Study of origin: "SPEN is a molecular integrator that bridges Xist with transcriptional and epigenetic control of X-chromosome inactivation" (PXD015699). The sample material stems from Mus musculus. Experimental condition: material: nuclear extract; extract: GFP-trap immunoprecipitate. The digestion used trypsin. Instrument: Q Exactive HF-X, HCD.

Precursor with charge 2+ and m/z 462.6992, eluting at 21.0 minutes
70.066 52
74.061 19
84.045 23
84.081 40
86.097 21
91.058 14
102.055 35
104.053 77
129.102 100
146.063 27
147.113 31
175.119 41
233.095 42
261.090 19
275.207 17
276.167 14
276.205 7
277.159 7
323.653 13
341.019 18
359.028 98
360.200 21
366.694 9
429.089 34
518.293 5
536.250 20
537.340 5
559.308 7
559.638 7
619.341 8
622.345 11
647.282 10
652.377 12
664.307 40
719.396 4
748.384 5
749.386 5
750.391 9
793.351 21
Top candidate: MEQEMTR 99%
Mods: none
Elemental formula: C35H61N11O14S2
Mass error: -0.3 ppm
Bond coverage: 5 of 6
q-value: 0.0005
Source protein: Citron Rho-interacting kinase (Cit, P49025)
Location: 467-473
Order taken from the database: E4-M5
Annotated peaks:
  175.119 y1
  276.167 y2
  536.250 y4
  664.307 y5
  793.351 y6
  261.090 b2
  647.282 y5-NH3
  323.653 y5-H2O++
  233.095 a2
  74.061 imm(T)
  84.045 imm(E-H2O)
  102.055 imm(E)
  104.053 imm(M)